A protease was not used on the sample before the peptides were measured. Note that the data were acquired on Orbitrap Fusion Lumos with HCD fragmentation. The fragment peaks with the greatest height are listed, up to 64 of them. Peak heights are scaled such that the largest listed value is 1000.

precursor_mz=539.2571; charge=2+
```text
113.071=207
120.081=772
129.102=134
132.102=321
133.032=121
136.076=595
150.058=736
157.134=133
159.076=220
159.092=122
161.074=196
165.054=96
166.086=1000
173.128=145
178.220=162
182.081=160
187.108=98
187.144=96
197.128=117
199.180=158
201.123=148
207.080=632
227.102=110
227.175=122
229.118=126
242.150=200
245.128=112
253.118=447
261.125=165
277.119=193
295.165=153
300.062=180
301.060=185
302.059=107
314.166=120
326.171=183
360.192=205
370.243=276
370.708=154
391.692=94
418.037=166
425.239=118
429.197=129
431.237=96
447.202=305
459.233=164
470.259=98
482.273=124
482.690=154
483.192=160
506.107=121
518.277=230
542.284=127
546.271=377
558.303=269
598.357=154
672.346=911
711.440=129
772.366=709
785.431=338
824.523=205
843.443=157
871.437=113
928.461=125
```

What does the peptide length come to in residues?
9 residues in total.

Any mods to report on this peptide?
The answer is no.

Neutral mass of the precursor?
With 1.00728 as the proton mass, (m/z − 1.00728) × 2 = 1076.500 Da.

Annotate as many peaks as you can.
{"150.058": "y1", "207.080": "y2", "197.128": "b2", "360.192": "b3", "546.271": "b4", "772.366": "b6", "871.437": "b7", "928.461": "b8", "518.277": "a4", "843.443": "a7", "326.171": "int. PEV", "447.202": "int. PYW", "136.076": "Y immonium", "159.092": "W immonium"}

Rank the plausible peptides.
VPYWPEVGM, very high, 99%

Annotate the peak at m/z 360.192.
Ion: b3. m/z: 360.192. Corresponds to the first 3 residues (VPY), charge 1+.